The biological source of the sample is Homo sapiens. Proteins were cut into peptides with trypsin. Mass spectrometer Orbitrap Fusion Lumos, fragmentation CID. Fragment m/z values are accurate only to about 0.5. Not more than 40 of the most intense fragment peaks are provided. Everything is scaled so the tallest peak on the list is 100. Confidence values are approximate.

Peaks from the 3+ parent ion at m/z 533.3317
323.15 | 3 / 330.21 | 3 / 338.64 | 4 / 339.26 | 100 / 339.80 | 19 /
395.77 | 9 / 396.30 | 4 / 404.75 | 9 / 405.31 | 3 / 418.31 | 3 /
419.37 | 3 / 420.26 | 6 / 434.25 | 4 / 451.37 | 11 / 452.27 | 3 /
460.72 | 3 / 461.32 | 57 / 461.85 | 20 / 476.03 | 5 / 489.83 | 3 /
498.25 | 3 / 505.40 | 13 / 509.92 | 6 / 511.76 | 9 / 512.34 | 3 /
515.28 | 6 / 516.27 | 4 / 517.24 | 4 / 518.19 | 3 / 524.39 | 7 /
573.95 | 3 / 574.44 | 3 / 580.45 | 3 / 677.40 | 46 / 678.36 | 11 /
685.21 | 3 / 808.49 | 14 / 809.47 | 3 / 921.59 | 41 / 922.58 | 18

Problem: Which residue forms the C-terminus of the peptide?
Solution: K, lysine.

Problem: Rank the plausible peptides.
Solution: [+304.2071]-VLGSFLPEK[+304.2071]
ID confidence: 0.90
Also possible: [+304.2071]-LYNLLPEK[+304.2071] [0.10]
Another sequence also explains some of the peaks.

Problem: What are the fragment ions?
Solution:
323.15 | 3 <?> / 330.21 | 3 <?> / 338.64 | 4 <?> / 339.26 | 100 <y3²⁺> / 339.80 | 19 <?> /
395.77 | 9 <y4²⁺ or b5-H2O²⁺> / 396.30 | 4 <?> / 404.75 | 9 <b5²⁺> / 405.31 | 3 <?> / 418.31 | 3 <?> /
419.37 | 3 <?> / 420.26 | 6 <?> / 434.25 | 4 <?> / 451.37 | 11 <y1> / 452.27 | 3 <?> /
460.72 | 3 <?> / 461.32 | 57 <b6²⁺> / 461.85 | 20 <?> / 476.03 | 5 <?> / 489.83 | 3 <?> /
498.25 | 3 <?> / 505.40 | 13 <?> / 509.92 | 6 <b7²⁺> / 511.76 | 9 <?> / 512.34 | 3 <?> /
515.28 | 6 <?> / 516.27 | 4 <?> / 517.24 | 4 <?> / 518.19 | 3 <?> / 524.39 | 7 <?> /
573.95 | 3 <?> / 574.44 | 3 <b3> / 580.45 | 3 <y2> / 677.40 | 46 <y3> / 678.36 | 11 <y3 iso1> /
685.21 | 3 <?> / 808.49 | 14 <b5> / 809.47 | 3 <b5 iso1> / 921.59 | 41 <b6> / 922.58 | 18 <b6 iso1>

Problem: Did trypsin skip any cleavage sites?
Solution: No site was missed.

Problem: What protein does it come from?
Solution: Microtubule-actin cross-linking factor 1, isoforms 1/2/3/4/5 (MACF1, Q9UPN3), residues 3271 to 3279.

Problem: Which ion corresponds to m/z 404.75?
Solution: At m/z 404.75: b5²⁺, corresponding to the first 5 residues (VLGSF), charge 2+.

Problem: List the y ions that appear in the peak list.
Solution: y1, y2 and y3.